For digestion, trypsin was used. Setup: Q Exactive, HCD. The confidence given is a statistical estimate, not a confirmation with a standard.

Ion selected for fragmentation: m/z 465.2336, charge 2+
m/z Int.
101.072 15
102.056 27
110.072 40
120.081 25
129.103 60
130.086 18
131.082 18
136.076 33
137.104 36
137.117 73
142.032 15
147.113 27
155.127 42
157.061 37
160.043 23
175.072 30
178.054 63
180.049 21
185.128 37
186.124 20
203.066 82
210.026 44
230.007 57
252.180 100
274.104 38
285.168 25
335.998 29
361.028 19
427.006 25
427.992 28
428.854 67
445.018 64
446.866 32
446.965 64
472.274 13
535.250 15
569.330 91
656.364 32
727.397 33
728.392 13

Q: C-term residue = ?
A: That is arginine (R).

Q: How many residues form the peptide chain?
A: 9 residues in total.

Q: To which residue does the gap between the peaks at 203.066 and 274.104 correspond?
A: The step is 71.038; alanine (A) has residue mass 71.037 and matches it.

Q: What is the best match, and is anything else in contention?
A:
* SDASPSSIR[+10.0083] (0.99)

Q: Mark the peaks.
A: [(175.072, "a2"), (185.128, "y1"), (203.066, "b2"), (274.104, "b3"), (285.168, "y5^2"), (472.274, "y4"), (569.330, "y5"), (656.364, "y6"), (727.397, "y7")]

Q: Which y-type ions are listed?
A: y1, y4, y5, y6 and y7.

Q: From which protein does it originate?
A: DNA replication licensing factor MCM5 (MCM5, P33992, Homo sapiens), residues 130 to 138.

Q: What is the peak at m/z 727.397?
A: For m/z 727.397, the assignment is y7: the last 7 residues (ASPSSIR), charge 1+.